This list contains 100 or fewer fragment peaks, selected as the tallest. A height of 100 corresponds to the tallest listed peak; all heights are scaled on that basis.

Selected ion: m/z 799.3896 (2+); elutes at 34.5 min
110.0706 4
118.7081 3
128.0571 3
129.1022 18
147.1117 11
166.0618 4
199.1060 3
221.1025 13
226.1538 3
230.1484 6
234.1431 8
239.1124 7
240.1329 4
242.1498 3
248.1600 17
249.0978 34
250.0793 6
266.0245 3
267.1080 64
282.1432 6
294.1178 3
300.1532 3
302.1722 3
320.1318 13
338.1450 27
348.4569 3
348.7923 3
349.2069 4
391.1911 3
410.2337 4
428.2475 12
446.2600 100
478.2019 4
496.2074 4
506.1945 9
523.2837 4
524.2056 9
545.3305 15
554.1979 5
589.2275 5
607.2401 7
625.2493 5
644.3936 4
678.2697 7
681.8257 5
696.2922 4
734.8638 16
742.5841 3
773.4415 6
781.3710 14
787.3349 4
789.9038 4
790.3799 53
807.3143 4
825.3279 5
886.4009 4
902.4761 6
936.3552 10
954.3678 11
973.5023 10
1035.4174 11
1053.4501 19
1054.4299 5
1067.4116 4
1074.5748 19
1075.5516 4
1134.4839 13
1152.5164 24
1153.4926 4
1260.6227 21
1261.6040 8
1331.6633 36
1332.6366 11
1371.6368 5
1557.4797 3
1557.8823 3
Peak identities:
ion	m/z
imm(H)	110.0706
y1-H2O	129.1022
y1	147.1117
int. PT	199.1060
y2-H2O	230.1484
a2	239.1124
y2	248.1600
b2-H2O	249.0978
b2	267.1080
int. PTT-H2O	282.1432
int. PTT	300.1532
b3-H2O	320.1318
b3	338.1450
y3	349.2069
y4-H2O	428.2475
y4	446.2600
b5-H2O	506.1945
b5	524.2056
y5	545.3305
b6-H2O	607.2401
b6	625.2493
y6	644.3936
b7	696.2922
y14 2+	734.8638
y7	773.4415
precursor-H2O 2+	790.3799
b8-H2O	807.3143
b8	825.3279
y8	902.4761
b9-H2O	936.3552
b9	954.3678
y9	973.5023
b10-H2O	1035.4174
b10	1053.4501
y10	1074.5748
b11-H2O	1134.4839
b11	1152.5164
y12	1260.6227
y13	1331.6633
Match: EHAGETAEEVVPTTK, probability 0.99
Modified residues: none
Formula: C67H108N18O27
Error: +0.9 ppm
Explained intensity: 78%
Bonds covered: 13 of 14
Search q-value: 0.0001
Source protein: Complex 1 LYR protein domain-containing protein (AXG93_3911s1440, A0A176W4J8)
Residues: 92-106
Protein's organism: Marchantia polymorpha

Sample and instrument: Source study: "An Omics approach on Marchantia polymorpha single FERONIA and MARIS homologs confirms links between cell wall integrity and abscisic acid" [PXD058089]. The sample was taken from Marchantia polymorpha. The sample: run type: fraction series; material: thallus with rhizoids; pooled conditions: Tak-1, Tak-2, Mpfer-1, Mpmri-1; extract: strong cation exchange fractionation; fraction: SCX fraction 5. Proteolysis: trypsin. Spectra were recorded on Q Exactive Plus using HCD fragmentation.